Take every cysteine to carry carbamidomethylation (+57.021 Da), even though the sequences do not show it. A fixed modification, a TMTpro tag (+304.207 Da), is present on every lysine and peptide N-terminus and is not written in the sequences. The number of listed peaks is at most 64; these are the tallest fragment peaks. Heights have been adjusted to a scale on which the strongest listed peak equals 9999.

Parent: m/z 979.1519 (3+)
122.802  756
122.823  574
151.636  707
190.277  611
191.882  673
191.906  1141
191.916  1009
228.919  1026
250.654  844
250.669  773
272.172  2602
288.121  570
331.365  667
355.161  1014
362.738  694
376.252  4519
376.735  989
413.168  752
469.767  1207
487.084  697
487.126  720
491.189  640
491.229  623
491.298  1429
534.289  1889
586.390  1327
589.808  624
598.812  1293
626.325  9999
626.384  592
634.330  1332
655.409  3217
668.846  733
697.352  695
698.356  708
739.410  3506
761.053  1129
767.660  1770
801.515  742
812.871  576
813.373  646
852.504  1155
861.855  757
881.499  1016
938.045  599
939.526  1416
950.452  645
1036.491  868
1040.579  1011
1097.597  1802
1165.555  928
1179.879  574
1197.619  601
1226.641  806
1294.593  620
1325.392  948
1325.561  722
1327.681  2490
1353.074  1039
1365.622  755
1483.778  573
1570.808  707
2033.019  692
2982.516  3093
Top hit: APLS[Phospho]PEGEEASGVTEGTSILPQEPR
Posterior probability: 0.99
Modifications: phosphorylation on S4
Molecular formula: C116[13C]7H201N30[15N]2O48P
Precursor mass error: +5.3 ppm
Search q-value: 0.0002
Fragment ions:
272.17: y2
288.12: int. EAS
355.16: int. PQE
376.25: b1
413.17: int. PEGE
586.39: b3
626.33: y5
655.41: b4-H3PO4
739.41: y6
852.50: y7
881.50: b6-H3PO4
939.53: y8
1040.58: y9
1097.60: y10
1165.56: b8
1226.64: y11
1294.59: b9
1327.68: y12
1365.62: b10
1483.78: y14
1570.81: y15

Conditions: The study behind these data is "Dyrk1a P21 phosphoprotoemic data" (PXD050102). Sample: Mus musculus. The sample: material: whole brain; time: postnatal day 21; extract: phosphopeptide immunoaffinity enrichment. Proteins were proteolysed with trypsin. Instrument: Orbitrap Fusion (fragmentation by HCD).